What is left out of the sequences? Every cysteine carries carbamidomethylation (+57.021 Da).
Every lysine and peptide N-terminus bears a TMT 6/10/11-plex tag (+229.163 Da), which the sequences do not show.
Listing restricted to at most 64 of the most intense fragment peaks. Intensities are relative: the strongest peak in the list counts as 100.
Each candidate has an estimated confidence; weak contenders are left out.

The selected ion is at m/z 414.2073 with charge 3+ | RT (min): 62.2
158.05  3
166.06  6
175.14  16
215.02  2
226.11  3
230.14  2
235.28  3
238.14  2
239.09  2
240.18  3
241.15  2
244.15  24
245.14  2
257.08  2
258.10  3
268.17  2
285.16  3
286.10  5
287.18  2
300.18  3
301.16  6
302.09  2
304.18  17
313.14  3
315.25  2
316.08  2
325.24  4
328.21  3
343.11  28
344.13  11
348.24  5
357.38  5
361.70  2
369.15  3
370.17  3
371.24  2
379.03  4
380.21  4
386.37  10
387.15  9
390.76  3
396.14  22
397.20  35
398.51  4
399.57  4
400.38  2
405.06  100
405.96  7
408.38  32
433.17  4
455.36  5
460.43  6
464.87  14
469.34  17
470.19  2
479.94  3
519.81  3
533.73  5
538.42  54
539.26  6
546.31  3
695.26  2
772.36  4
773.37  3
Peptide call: AAPSFSM[Oxidation]ER (prob. 90%)
Molecular formula: C50[13C]4H86N13[15N]O17S
Monoisotopic mass: 1239.6121 Da
Error: -9.7 ppm
Matched intensity: 37%
Bonds covered: 6 of 8
Protein's organism: Bos taurus
Precursor neutral mass: 1239.600 Da
Specificity: one end was not made by the enzyme
Identified fragments: 175.14 y1, 304.18 y2, 343.11 y5^2+, 772.36 y6, 301.16 b1, 469.34 b3, 396.14 b6^2+, 533.73 b8^2+, 433.17 y3-H2O, 538.42 y4 or b4-H2O, 408.38 parent-H2O^3+, 470.19 b3 isotope

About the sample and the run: Species in the dataset: Homo sapiens and Bos taurus. Experimental condition: strain: HEK293T; material: cells. The protein sample was treated with trypsin for digestion. Instrument used: Orbitrap Fusion Lumos. Fragmentation used: CID. MS2 resolution: low (0.5 m/z tolerance).